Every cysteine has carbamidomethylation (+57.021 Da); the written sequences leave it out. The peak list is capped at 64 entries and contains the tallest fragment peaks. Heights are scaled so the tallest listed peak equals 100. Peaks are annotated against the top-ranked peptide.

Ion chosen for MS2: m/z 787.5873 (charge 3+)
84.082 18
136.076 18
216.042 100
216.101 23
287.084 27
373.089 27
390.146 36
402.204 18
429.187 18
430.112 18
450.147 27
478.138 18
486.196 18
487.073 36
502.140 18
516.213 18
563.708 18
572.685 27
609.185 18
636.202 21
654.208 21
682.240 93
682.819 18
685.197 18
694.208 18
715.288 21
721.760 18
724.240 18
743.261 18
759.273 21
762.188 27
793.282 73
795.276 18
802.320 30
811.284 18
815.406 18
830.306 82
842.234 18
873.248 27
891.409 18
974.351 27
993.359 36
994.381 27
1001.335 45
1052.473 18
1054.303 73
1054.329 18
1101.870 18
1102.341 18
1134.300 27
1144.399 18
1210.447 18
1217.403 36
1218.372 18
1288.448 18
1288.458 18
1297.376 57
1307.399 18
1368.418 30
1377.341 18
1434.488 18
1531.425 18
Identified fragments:
390.15 → y2
682.24 → y4
811.28 → y5
974.35 → y6
1217.40 → y7
609.19 → y7^2+
1531.43 → y9
830.31 → b7
572.69 → b9^2+
694.21 → b10^2+
793.28 → y5-H2O
636.20 → y8-NH3^2+
685.20 → b10-H2O^2+
136.08 → imm. Y
216.04 → imm. Y(ph)
Best match: ASNKY(+79.97)GEY(+79.97)AY(+79.97)YEYEY(+79.97)K (0.25); ASNKY(+79.97)GEYAY(+79.97)Y(+79.97)EYEY(+79.97)K (0.20); ASNKY(+79.97)GEY(+79.97)AYY(+79.97)EYEY(+79.97)K (0.10)
Observed mass: 2359.740 Da

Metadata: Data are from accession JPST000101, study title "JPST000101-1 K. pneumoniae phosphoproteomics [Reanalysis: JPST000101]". Organism: Klebsiella pneumoniae. The protease here was trypsin. The mass spectrometer was TripleTOF 5600.